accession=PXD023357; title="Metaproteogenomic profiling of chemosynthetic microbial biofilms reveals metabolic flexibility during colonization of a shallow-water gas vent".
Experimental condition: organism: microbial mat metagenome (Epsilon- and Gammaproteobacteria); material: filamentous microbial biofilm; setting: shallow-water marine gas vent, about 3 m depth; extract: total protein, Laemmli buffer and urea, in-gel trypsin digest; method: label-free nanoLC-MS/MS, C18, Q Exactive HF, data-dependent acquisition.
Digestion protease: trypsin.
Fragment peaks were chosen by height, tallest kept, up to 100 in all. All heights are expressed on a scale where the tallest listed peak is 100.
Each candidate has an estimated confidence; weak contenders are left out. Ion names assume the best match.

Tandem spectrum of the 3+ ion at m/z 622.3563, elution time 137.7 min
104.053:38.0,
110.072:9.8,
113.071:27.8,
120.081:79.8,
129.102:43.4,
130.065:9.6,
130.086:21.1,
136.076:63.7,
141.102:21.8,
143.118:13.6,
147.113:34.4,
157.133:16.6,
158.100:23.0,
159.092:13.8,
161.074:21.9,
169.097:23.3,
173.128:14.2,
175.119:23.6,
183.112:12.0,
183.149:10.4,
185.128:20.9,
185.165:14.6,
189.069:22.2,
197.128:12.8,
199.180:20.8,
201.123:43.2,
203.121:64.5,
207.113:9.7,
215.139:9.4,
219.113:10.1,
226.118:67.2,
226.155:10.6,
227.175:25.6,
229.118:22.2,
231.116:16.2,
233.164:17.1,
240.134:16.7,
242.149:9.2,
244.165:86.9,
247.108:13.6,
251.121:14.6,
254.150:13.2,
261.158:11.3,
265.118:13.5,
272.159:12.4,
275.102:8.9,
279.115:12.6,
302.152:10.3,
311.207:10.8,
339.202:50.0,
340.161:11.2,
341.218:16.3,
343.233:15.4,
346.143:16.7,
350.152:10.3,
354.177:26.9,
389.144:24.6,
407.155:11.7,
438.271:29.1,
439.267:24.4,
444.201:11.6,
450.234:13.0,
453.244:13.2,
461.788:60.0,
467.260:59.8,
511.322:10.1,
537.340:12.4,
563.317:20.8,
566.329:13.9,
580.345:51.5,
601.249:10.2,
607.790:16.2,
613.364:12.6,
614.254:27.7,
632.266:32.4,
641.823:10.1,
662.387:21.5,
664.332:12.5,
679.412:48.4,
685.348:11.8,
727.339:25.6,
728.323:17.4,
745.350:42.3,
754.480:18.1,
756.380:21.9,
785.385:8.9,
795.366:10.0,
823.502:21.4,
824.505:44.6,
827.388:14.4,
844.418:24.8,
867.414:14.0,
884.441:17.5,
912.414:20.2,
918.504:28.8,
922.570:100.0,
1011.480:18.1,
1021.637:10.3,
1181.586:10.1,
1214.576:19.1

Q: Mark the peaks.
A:
mz,ion
129.10,y1-H2O
130.09,y1-NH3
136.08,immonium Y
147.11,y1
226.16,y2-H2O
240.13,PAA internal
244.17,y2
265.12,a2
275.10,b2-H2O
339.20,PQI internal
340.16,NPQ internal
341.22,QIV internal
343.23,y3
354.18,PAAN internal
389.14,b3-H2O
407.16,b3
438.27,PQIV internal
453.24,NPQI internal
461.79,y9²⁺
467.26,PAANI internal
511.32,y10²⁺
537.34,PQIVV internal
580.35,PAANII internal
614.25,b5-H2O
632.27,b5
727.34,b6-H2O
728.32,b6-NH3
745.35,b6
754.48,y7
827.39,b7-NH3
844.42,b7
922.57,y9
1021.64,y10

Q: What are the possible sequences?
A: EYNPQIVVPAANIIVPK
Certainty: 99%